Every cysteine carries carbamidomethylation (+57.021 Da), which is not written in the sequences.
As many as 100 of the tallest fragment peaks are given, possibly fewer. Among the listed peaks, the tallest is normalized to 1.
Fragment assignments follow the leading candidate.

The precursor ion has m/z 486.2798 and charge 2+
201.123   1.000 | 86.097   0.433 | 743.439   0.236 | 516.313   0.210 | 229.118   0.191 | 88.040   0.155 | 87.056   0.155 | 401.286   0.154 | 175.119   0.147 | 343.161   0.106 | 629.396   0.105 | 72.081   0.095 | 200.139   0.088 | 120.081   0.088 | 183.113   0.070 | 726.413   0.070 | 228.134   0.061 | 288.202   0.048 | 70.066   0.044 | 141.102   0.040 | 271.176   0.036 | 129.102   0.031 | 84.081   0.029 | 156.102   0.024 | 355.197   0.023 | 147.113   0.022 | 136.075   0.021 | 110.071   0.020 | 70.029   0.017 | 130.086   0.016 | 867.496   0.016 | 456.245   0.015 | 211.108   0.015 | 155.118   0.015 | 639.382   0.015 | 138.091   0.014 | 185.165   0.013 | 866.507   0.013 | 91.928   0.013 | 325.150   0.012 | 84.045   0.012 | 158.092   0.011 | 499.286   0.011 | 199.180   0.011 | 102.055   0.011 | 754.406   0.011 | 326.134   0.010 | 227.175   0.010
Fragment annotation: [(86.097, "L/I immonium"), (87.056, "N immonium"), (88.040, "a1"), (158.092, "y1-NH3"), (175.119, "y1"), (199.180, "int II-CO"), (200.139, "int LN-CO"), (201.123, "a2"), (211.108, "b2-H2O"), (227.175, "int II"), (228.134, "int LN"), (229.118, "b2"), (271.176, "y2-NH3"), (288.202, "y2"), (325.150, "b3-H2O"), (326.134, "b3-NH3"), (343.161, "b3"), (456.245, "b4"), (499.286, "y4-NH3"), (516.313, "y4"), (629.396, "y5"), (726.413, "y6-NH3"), (743.439, "y6")]
Hits:
1. DLNIIDIR - 95%
Modifications: none; Calculated monoisotopic mass: 970.5447 Da; Mass error: +0.3 ppm; Intensity explained: 79%; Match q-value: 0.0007; Taxon: Acetivibrio thermocellus; Stretches of unproven order: D1-L2, I5-D6

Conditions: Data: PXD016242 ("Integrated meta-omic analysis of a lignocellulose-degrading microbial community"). Sample details: organism: SEM1b microbial consortium (Ruminiclostridium thermocellum, Coprothermobacter proteolyticus, Methanothermobacter thermautotrophicus and others); material: cells from culture; medium: spruce cellulose medium; time: 18 h. Enzymatic digestion was performed using trypsin. Acquisition: HCD on Q Exactive.